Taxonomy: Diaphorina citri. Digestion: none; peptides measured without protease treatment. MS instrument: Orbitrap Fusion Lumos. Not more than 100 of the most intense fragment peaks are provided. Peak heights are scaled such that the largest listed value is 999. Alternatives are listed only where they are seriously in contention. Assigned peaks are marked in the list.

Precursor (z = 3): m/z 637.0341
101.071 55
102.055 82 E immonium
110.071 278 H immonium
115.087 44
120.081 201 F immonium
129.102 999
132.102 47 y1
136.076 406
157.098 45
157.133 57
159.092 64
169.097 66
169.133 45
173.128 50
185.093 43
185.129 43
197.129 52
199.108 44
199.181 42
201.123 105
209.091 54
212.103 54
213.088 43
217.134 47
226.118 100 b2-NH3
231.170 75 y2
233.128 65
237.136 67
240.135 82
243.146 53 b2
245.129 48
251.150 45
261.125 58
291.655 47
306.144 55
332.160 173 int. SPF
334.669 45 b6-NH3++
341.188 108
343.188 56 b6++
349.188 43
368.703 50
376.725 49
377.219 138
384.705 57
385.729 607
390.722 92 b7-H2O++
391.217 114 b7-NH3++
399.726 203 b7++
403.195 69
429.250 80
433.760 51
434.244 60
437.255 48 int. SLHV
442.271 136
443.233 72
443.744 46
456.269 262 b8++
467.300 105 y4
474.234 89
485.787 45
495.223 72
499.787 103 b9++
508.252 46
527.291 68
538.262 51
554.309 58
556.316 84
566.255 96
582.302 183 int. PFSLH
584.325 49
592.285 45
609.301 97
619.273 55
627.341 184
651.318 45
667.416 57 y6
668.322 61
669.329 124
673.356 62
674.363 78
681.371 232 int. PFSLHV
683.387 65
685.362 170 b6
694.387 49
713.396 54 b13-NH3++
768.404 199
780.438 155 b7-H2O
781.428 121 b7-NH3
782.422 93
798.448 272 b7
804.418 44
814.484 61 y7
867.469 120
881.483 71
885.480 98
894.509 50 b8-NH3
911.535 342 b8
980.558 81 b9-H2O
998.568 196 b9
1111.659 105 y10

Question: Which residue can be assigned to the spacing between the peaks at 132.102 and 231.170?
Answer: Gap of 99.068 observed, consistent with residue mass 99.068 for valine (V).

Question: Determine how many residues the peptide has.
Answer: Number of residues: 17.

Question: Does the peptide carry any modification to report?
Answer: Nope.

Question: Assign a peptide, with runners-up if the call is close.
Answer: NKKENAIISPFSLHVVL
Probability: 99%

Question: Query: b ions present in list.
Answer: b2, b6, b7, b8 and b9.

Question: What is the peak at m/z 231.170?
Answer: That peak, m/z 231.170, is y2: the last 2 residues (VL), charge 1+.